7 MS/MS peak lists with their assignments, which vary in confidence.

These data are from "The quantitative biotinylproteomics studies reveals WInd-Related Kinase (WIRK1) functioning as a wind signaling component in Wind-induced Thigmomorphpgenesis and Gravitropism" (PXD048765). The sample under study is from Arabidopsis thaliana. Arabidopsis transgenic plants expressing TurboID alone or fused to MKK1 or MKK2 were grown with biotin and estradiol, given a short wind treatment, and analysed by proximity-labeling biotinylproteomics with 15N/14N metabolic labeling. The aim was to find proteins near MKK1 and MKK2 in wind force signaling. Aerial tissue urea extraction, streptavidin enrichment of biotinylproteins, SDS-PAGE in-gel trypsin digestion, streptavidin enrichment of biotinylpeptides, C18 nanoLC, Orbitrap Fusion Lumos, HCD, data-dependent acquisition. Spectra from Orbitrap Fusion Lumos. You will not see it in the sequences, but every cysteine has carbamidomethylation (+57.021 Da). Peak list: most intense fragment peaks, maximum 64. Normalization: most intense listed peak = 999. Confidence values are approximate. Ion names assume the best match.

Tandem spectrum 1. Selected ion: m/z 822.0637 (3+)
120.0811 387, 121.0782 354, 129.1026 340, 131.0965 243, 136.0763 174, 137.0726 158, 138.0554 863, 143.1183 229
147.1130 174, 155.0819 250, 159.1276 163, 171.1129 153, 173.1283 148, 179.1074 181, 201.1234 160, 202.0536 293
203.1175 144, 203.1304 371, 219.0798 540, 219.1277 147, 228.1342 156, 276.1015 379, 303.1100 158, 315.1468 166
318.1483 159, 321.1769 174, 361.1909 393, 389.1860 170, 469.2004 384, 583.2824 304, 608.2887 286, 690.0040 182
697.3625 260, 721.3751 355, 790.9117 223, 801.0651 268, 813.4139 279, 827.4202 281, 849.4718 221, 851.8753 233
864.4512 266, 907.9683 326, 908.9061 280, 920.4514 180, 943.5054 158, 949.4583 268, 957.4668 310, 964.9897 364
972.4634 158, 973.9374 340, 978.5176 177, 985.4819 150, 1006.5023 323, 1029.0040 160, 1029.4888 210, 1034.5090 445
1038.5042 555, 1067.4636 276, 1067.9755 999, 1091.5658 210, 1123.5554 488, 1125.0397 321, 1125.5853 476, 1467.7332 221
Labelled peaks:
| m/z | ion |
|---|---|
| 147.1130 | y1 +K |
| 321.1769 | y3 +SS |
| 608.2887 | y6 +ASE |
| 721.3751 | y7 +L |
| 361.1909 | y7^2 |
| 849.4718 | y8 +K |
| 978.5176 | y9 +E |
| 1125.5853 | y10 +F |
| 1467.7332 | y13 +NDI |
| 790.9117 | y14^2 +I |
| 864.4512 | y15^2 +F |
| 907.9683 | y16^2 +S |
| 964.9897 | y17^2 +N |
| 1038.5042 | y18^2 +M[Oxidation] |
| 1123.5554 | y20^2 +GI |
| 219.0798 | b2 +AM[Oxidation] |
| 276.1015 | b3 +G |
| 389.1860 | b4 +I |
| 129.1026 | y1-H2O |
| 1006.5023 | y18-CH4SO^2 |
| 1029.4888 | y18-H2O^2 |
| 1091.5658 | y20-CH4SO^2 |
| 155.0819 | b2-CH4SO |
| 318.1483 | internal-M[Oxidation]GI |
| 120.0811 | Imm-F |
Interpretation: AM[Oxidation]GIM[Oxidation]NSFINDIFEKLASESSK
Estimated confidence: almost certain
Could also be: nothing close
Modifications: oxidation on M2 and oxidation on M5
Backbone bonds with an ion: 15 of 21
Observed mass: 2463.169 Da
Order not shown by the fragments: A1-M2, N10-I12, A17-E19

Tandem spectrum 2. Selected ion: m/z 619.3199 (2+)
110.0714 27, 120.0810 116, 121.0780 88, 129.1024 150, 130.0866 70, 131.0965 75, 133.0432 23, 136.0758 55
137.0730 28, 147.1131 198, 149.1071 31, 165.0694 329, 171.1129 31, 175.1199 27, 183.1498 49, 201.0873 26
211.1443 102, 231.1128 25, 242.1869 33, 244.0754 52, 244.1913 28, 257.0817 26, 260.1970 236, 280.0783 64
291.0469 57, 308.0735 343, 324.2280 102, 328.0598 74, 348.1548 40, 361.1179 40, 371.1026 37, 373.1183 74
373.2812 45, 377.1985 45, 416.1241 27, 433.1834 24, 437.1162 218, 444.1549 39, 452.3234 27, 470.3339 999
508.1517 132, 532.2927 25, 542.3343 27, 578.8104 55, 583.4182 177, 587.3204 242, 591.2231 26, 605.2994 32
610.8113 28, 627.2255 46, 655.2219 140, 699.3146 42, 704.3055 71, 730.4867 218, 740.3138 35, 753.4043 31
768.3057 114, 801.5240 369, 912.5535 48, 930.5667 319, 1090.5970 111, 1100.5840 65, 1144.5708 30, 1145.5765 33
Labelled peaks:
| m/z | ion |
|---|---|
| 147.1131 | y1 +K |
| 260.1970 | y2 +L |
| 373.2812 | y3 +L |
| 470.3339 | y4 +P |
| 583.4182 | y5 +I |
| 730.4867 | y6 +F |
| 801.5240 | y7 +A |
| 930.5667 | y8 +E |
| 1090.5970 | y9 +C |
| 308.0735 | b2 +M[Oxidation]C |
| 437.1162 | b3 +E |
| 508.1517 | b4 +A |
| 655.2219 | b5 +F |
| 768.3057 | b6 +I |
| 129.1024 | y1-H2O |
| 130.0866 | y1-NH3 |
| 242.1869 | y2-H2O |
| 452.3234 | y4-H2O |
| 912.5535 | y8-H2O |
| 244.0754 | b2-CH4SO |
| 373.1183 | b3-CH4SO |
| 444.1549 | b4-CH4SO |
| 591.2231 | b5-CH4SO |
| 704.3055 | b6-CH4SO |
| 280.0783 | a2 |
| 627.2255 | a5 |
| 740.3138 | a6 |
| 587.3204 | p-CH4SO^2 |
| 610.8113 | p-NH3^2 |
| 183.1498 | internal-IP-CO |
| 201.0873 | internal-EA |
| 211.1443 | internal-IP |
| 324.2280 | internal-IPL |
| 348.1548 | internal-EAF |
| 361.1179 | internal-CEA |
| 120.0810 | Imm-F |
| 133.0432 | Imm-C(cam) |
Interpretation: M[Oxidation]CEAFIPLLK
Estimated confidence: almost certain
Could also be: nothing close
Modifications: oxidation on M1
Backbone bonds with an ion: 9 of 9
Protein match: (+)-neomenthol dehydrogenase (SDR1, Q9M2E2)
Protein positions: 143-152
Taxon: Arabidopsis thaliana
Observed mass: 1236.625 Da
Order not shown by the fragments: none

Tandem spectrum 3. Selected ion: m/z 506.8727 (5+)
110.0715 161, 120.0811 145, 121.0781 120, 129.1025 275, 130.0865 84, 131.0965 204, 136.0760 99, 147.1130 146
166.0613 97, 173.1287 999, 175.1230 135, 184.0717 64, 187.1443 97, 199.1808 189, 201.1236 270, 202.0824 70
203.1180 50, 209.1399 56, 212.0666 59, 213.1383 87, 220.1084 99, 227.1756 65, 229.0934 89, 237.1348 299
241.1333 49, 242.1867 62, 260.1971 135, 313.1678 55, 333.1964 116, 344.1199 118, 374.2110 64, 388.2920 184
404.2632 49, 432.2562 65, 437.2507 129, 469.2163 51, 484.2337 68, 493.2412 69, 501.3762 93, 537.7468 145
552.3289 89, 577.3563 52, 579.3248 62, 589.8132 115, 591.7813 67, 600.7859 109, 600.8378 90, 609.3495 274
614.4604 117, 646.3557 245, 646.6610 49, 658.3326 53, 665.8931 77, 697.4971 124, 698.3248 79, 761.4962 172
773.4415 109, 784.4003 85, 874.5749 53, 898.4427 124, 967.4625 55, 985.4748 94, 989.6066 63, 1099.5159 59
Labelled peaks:
| m/z | ion |
|---|---|
| 147.1130 | y1 +K |
| 260.1971 | y2 +L |
| 388.2920 | y3 +K |
| 501.3762 | y4 +I |
| 614.4604 | y5 +L |
| 761.4962 | y6 +M[Oxidation] |
| 874.5749 | y7 +I |
| 989.6066 | y8 +D |
| 552.3289 | y9^2 +N |
| 609.3495 | y10^2 +N |
| 665.8931 | y11^2 +L |
| 773.4415 | y13^2 +NT |
| 201.1236 | b2 +SI |
| 437.2507 | b4 +VH |
| 784.4003 | b7 +PSY |
| 898.4427 | b8 +N |
| 985.4748 | b9 +S |
| 493.2412 | b9^2 |
| 1099.5159 | b10 +N |
| 600.7859 | b11^2 +T |
| 129.1025 | y1-H2O |
| 130.0865 | y1-NH3 |
| 242.1867 | y2-H2O |
| 697.4971 | y6-CH4SO |
| 577.3563 | y10-CH4SO^2 |
| 600.8378 | y10-NH3^2 |
| 967.4625 | b9-H2O |
| 484.2337 | b9-H2O^2 |
| 591.7813 | b11-H2O^2 |
| 173.1287 | a2 |
| 184.0717 | internal-NS-H2O |
| 199.1808 | internal-LI-CO |
| 202.0824 | internal-NS |
| 209.1399 | internal-VH-CO |
| 227.1756 | internal-LI |
| 229.0934 | internal-NN |
| 237.1348 | internal-VH |
| 344.1199 | internal-NND |
| 374.2110 | internal-IM[Oxidation]L |
| 110.0715 | Imm-H |
| 136.0760 | Imm-Y |
Interpretation: SIVHPSYNSNTLNNDIM[Oxidation]LIKLK
Estimated confidence: almost certain
Could also be: nothing close
Modifications: oxidation on M17
Backbone bonds with an ion: 17 of 21
Observed mass: 2529.327 Da
Order not shown by the fragments: S1-I2, V3-H4, P5-Y7

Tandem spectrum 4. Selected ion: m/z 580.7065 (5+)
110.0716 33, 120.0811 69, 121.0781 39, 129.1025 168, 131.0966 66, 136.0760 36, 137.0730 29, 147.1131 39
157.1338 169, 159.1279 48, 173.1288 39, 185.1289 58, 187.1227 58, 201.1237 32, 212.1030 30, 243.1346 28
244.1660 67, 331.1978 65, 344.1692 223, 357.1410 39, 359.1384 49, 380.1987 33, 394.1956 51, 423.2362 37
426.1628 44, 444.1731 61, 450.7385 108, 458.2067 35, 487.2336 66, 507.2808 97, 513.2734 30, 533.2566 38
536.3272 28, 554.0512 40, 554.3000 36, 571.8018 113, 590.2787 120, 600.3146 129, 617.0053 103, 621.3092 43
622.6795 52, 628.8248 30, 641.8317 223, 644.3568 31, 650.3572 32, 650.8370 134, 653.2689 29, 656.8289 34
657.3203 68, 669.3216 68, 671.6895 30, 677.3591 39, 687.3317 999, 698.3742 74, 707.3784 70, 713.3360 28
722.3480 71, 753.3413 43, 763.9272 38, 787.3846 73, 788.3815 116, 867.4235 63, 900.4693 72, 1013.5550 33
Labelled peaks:
| m/z | ion |
|---|---|
| 147.1131 | y1 +K |
| 244.1660 | y2 +P |
| 331.1978 | y3 +S |
| 533.2566 | y5 +SD |
| 590.2787 | y6 +G |
| 687.3317 | y7 +P |
| 344.1692 | y7^2 |
| 788.3815 | y8 +T |
| 185.1289 | b2 +AL |
| 787.3846 | b7 |
| 394.1956 | b7^2 |
| 900.4693 | b8 +L |
| 450.7385 | b8^2 |
| 1013.5550 | b9 +L |
| 507.2808 | b9^2 |
| 571.8018 | b10^2 +E |
| 600.3146 | b11^2 +G |
| 650.8370 | b12^2 +T |
| 707.3784 | b13^2 +L |
| 763.9272 | b14^2 +L |
| 622.6795 | b17^3 +KPN |
| 671.6895 | b18^3 +M[Oxidation] |
| 129.1025 | y1-H2O |
| 669.3216 | y7-H2O |
| 641.8317 | b12-H2O^2 |
| 698.3742 | b13-H2O^2 |
| 157.1338 | a2 |
| 173.1288 | internal-VT-CO |
| 201.1237 | internal-VT |
| 212.1030 | internal-PN |
| 243.1346 | internal-LE |
| 357.1410 | internal-PGSD |
| 359.1384 | internal-PNM[Oxidation] |
| 444.1731 | internal-PGSDS |
| 458.2067 | internal-PNM[Oxidation]V |
| 487.2336 | internal-KPNM[Oxidation] |
| 110.0716 | Imm-H |
Interpretation: ALNDHHVLLEGTLLKPNM[Oxidation]VTPGSDSPK
Estimated confidence: almost certain
Could also be: nothing close
Modifications: oxidation on M18
Backbone bonds with an ion: 18 of 26
Protein match: Fructose-bisphosphate aldolase 5, cytosolic (FBA5, O65581)
Protein positions: 211-237
Taxon: Arabidopsis thaliana
Observed mass: 2898.496 Da
Order not shown by the fragments: A1-L2, N3-V7, K15-N17, S23-D24

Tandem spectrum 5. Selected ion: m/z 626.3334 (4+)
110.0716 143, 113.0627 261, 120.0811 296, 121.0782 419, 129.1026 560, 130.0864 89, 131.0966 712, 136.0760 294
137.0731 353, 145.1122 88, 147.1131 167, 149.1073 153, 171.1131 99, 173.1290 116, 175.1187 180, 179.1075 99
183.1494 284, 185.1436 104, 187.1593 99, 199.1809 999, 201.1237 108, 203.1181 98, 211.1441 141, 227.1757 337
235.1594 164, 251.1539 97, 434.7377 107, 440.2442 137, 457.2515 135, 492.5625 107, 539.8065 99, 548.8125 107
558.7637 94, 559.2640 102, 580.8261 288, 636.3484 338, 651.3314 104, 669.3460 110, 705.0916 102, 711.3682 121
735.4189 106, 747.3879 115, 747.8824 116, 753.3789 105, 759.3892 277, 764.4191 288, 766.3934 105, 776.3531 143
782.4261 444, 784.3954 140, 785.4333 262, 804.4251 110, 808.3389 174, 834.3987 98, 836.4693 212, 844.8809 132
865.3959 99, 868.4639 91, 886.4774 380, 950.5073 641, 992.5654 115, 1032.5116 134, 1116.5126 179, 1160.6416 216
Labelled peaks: -
Interpretation: unknown
Observed mass: 2501.304 Da

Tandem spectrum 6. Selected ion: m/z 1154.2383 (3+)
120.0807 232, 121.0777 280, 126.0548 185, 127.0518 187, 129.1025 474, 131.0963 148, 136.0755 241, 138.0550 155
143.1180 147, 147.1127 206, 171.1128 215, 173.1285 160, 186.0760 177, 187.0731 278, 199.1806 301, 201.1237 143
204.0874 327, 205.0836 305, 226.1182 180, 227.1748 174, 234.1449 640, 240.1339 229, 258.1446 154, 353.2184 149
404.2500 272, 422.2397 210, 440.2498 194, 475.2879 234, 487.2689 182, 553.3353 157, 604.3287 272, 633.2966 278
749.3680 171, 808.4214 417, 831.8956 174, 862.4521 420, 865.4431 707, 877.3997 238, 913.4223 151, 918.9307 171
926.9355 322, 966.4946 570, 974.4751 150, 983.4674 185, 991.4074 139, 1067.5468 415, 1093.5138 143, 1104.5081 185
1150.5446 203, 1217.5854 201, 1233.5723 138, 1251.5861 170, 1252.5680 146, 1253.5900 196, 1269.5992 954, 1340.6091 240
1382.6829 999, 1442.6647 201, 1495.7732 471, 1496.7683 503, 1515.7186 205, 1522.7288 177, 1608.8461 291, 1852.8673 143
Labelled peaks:
| m/z | ion |
|---|---|
| 147.1127 | y1 +K |
| 234.1449 | y2 +S |
| 404.2500 | y4 +GI |
| 475.2879 | y5 +A |
| 604.3287 | y6 +E |
| 808.4214 | y8 +GF |
| 865.4431 | y9 +G |
| 966.4946 | y10 +T |
| 1067.5468 | y11 +T |
| 1269.5992 | y13 +DS |
| 1382.6829 | y14 +I |
| 1495.7732 | y15 +I |
| 1608.8461 | y16 +L |
| 749.3680 | b6 |
| 862.4521 | b7 +I |
| 1522.7288 | b14 |
| 877.3997 | b16^2 +CA |
| 1852.8673 | b17 +V |
| 926.9355 | b17^2 |
| 983.4674 | b18^2 +L |
| 129.1025 | y1-H2O |
| 1251.5861 | y13-H2O |
| 1252.5680 | y13-NH3 |
| 974.4751 | b18-H2O^2 |
| 143.1180 | internal-AV-CO |
| 171.1128 | internal-AV |
| 173.1285 | internal-IS-CO |
| 187.0731 | internal-AD |
| 199.1806 | internal-LI-CO |
| 201.1237 | internal-IS |
| 227.1748 | internal-LI |
| 240.1339 | internal-GIS-H2O |
| 258.1446 | internal-GIS |
| 487.2689 | internal-IKNM |
| 120.0807 | Imm-F |
| 1253.5900 | y13-NH3 iso1 |
| 1496.7683 | y15 iso1 |
Interpretation: DFIKNMITGTSQADCAVLIIDSTTGGFEAGISK
Estimated confidence: almost certain
Could also be: nothing close
Modifications: only the fixed ones
Backbone bonds with an ion: 17 of 32
Observed mass: 3459.693 Da
Order not shown by the fragments: D1-M6, T8-D14, C15-A16, D21-S22, G26-F27, G30-I31

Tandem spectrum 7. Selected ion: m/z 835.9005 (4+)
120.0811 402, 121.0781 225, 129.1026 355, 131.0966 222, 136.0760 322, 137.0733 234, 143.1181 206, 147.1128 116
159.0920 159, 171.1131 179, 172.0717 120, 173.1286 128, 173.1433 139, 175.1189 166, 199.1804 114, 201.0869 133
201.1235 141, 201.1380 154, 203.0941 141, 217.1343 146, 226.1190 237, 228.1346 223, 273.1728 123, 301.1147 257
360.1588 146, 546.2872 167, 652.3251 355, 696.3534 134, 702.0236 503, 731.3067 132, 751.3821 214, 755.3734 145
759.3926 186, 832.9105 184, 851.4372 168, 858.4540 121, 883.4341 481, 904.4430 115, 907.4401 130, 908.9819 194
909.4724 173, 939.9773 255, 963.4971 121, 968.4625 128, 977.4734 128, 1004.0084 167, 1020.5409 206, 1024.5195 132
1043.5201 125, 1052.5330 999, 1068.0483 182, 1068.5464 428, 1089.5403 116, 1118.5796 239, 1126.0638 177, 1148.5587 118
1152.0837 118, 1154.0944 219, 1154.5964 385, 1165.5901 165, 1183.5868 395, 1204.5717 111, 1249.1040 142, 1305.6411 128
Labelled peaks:
| m/z | ion |
|---|---|
| 175.1189 | y1 +R |
| 546.2872 | y9^2 |
| 652.3251 | y11^2 +PD |
| 759.3926 | y13^2 +TL |
| 832.9105 | y14^2 +M[Oxidation] |
| 883.4341 | y15^2 +T |
| 939.9773 | y16^2 +L |
| 1004.0084 | y17^2 +Q |
| 1052.5330 | y18^2 +P |
| 702.0236 | y18^3 |
| 1126.0638 | y19^2 +F |
| 1183.5868 | y20^2 +D |
| 1249.1040 | y21^2 +M |
| 1305.6411 | y22^2 +L |
| 172.0717 | b2 +GN |
| 301.1147 | b3 +E |
| 731.3067 | b7 |
| 851.4372 | y15-CH4SO^2 |
| 1020.5409 | y18-CH4SO^2 |
| 1043.5201 | y18-H2O^2 |
| 360.1588 | internal-LMD |
| 120.0811 | Imm-F |
Interpretation: GNEMAEVLMDFPQLTM[Oxidation]TLPDGREESVMKR
Estimated confidence: almost certain
Could also be: nothing close
Modifications: oxidation on M16
Backbone bonds with an ion: 15 of 28
Protein match: V-type proton ATPase catalytic subunit A (VHA-A, O23654)
Protein positions: 283-311
Taxon: Arabidopsis thaliana
Observed mass: 3339.573 Da
Order not shown by the fragments: G1-N2, M4-V7, T17-L18, P19-D20, G21-K28